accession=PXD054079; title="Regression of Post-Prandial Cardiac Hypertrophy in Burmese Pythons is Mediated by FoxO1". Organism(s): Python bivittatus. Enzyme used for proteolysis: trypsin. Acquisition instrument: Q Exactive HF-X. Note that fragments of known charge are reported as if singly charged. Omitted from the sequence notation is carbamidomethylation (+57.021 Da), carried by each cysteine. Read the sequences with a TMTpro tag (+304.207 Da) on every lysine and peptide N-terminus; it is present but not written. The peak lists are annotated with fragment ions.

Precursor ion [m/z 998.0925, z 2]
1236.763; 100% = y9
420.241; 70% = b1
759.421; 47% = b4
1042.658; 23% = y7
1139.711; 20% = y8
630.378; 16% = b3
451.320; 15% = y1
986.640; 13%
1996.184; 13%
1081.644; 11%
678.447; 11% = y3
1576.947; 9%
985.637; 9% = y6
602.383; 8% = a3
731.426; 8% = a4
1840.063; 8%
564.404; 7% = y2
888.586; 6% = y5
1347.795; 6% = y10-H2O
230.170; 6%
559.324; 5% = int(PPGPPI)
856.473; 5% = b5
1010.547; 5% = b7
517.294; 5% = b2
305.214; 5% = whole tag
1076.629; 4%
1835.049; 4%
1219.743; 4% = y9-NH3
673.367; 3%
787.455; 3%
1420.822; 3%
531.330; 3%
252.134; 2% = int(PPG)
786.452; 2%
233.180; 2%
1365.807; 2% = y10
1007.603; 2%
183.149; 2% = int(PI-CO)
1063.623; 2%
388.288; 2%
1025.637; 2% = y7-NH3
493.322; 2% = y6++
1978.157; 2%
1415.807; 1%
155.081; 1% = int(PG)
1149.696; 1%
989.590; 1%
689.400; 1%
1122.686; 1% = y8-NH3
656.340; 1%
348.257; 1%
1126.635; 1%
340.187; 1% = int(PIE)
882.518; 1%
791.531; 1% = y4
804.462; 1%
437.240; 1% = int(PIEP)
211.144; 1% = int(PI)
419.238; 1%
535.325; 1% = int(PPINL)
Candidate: DPIEPPGPPINLK (99%)
Mods: only the fixed ones; Calculated mass: 1994.1698 Da; Mass error: +0.3 ppm; Matched intensity: 79%; Protein match: Titin (TTN, A0A9F5I8Y1); Location: 17785-17797; Species: Python bivittatus; Residues the ladder does not order: none